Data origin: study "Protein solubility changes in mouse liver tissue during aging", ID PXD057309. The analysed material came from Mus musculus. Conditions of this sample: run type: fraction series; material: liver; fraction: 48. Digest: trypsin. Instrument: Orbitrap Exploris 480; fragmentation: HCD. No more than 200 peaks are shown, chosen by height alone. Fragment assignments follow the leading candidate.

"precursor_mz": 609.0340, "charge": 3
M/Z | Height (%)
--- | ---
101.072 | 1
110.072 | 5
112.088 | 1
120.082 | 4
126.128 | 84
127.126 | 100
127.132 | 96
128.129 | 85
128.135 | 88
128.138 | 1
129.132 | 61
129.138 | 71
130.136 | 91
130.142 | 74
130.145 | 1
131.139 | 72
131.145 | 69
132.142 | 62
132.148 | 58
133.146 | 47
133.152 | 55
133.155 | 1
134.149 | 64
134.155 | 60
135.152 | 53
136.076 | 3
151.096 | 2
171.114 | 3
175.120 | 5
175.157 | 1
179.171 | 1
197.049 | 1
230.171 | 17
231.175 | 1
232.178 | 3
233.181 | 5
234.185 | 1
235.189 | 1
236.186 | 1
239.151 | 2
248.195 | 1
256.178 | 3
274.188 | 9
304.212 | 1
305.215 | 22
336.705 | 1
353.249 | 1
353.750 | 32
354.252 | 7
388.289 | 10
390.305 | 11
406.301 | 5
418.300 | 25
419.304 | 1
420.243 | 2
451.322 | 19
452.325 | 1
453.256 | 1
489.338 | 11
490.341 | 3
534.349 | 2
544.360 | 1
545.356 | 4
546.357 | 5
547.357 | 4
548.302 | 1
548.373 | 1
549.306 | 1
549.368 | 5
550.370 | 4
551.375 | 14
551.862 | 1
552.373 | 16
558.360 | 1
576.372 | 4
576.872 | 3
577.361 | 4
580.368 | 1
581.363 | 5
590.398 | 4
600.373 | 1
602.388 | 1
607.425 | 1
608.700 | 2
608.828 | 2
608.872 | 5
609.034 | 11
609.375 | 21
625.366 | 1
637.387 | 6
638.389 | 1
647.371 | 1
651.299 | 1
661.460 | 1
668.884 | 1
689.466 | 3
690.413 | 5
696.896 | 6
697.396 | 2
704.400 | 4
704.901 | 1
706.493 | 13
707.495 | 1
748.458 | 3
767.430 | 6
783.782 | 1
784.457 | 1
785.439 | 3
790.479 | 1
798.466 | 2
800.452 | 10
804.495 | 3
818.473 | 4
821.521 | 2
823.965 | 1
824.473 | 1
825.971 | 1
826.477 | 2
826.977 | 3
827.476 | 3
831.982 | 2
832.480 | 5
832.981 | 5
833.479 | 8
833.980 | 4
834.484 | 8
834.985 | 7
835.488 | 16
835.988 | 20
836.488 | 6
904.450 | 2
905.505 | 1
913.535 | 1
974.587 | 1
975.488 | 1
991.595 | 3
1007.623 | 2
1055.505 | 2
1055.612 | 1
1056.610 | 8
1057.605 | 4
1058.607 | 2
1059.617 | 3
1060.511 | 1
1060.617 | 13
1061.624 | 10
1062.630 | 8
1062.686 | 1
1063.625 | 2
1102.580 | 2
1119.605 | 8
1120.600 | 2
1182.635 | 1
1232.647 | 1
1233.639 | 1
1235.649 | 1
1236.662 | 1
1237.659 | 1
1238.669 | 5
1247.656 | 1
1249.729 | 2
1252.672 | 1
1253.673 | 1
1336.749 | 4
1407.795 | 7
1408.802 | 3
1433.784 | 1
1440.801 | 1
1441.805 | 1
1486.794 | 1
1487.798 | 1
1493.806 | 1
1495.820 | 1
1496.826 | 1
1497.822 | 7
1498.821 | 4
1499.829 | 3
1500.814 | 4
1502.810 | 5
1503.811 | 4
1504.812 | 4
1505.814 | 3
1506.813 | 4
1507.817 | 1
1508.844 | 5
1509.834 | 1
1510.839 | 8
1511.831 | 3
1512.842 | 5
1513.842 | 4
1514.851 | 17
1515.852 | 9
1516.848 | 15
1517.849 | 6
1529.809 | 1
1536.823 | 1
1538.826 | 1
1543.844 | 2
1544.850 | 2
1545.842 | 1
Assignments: 451.322 is y1; 607.425 is y2; 304.212 is y2^2+; 706.493 is y3; 353.750 is y3^2+; 821.521 is y4; 1007.623 is y6; 1249.729 is y8; 625.366 is y8^2+; 1336.749 is y9; 668.884 is y9^2+; 1407.795 is y10; 704.400 is y10^2+; 418.300 is b1; 489.338 is b2; 576.372 is b3; 690.413 is b4; 818.473 is b5; 905.505 is b6; 1119.605 is b8; 590.398 is y2-NH3; 689.466 is y3-NH3; 804.495 is y4-NH3; 558.360 is b3-H2O; 1102.580 is b8-NH3; 390.305 is a1; 548.373 is a3; 790.479 is a5; 609.034 is precursor^3+; 101.072 is Imm-Q; 112.088 is Imm-R-NH3; 305.215 is cleaved tag; 126.128 is reporter; 127.126 is reporter; 127.132 is reporter; 128.129 is reporter; 128.135 is reporter; 128.138 is reporter; 129.132 is reporter; 129.138 is reporter; 130.136 is reporter; 130.142 is reporter; 130.145 is reporter; 131.139 is reporter; 131.145 is reporter; 132.142 is reporter; 132.148 is reporter; 133.146 is reporter; 133.152 is reporter; 133.155 is reporter; 134.149 is reporter; 134.155 is reporter; 135.152 is reporter; 354.252 is y3^2+ iso1; 419.304 is b1 iso1; 452.325 is y1 iso1; 490.341 is b2 iso1; 704.901 is y10^2+ iso1; 707.495 is y3 iso1; 1120.600 is b8 iso1; 1408.802 is y10 iso1
Peptide matches: {"[TMTpro]-IASNQSVDVRK[TMTpro]": "99%"}
Precursor mass error: +4.8 ppm
Matched intensity: 74%
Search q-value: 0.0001
Measured neutral mass: 1824.080 Da